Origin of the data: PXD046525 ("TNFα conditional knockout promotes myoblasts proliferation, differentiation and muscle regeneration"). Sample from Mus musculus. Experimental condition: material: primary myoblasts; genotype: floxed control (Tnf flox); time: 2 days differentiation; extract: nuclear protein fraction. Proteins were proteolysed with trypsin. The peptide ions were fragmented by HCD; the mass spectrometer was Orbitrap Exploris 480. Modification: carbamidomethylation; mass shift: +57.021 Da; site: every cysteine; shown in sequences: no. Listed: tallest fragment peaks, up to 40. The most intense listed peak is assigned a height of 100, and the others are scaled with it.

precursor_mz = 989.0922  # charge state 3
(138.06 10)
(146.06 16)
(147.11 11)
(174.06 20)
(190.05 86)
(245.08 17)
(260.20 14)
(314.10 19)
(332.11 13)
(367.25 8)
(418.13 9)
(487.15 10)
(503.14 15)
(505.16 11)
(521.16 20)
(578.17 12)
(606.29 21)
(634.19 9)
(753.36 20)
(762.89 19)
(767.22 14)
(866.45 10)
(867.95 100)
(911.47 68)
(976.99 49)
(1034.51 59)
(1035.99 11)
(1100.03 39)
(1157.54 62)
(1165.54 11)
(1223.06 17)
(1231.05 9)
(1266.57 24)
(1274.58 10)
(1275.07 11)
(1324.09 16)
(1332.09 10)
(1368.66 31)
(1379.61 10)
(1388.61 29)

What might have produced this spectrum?
[Acetyl]-M[Oxidation]EDSMDMDMSPLRPQNYLFGCELK - very likely, 95%

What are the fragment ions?
147.11 is y1, 190.05 is b1, 245.08 is internal-ED, 260.20 is y2, 314.10 is internal-EDS-H2O, 332.11 is internal-EDS, 367.25 is internal-PLR, 503.14 is b4-H2O, 521.16 is b4, 606.29 is y5, 634.19 is b5-H2O, 753.36 is y6, 762.89 is y12++, 767.22 is b6, 866.45 is y7, 867.95 is y14++, 911.47 is y15++, 976.99 is y16++, 1034.51 is y17++, 1100.03 is y18++, 1157.54 is y19++, 1223.06 is y20++, 1266.57 is y21++, 1324.09 is y22++, 1368.66 is y11, 1379.61 is y23-H2O++, 1388.61 is y23++

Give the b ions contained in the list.
b1, b4 and b6.

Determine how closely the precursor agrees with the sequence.
m/z calculated: 989.0897. Resulting error: +2.5 ppm.

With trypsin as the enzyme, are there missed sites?
Zero missed sites.

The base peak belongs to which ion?
m/z 867.95 is y14++: the last 14 residues (PLRPQNYLFGCELK), charge 2+.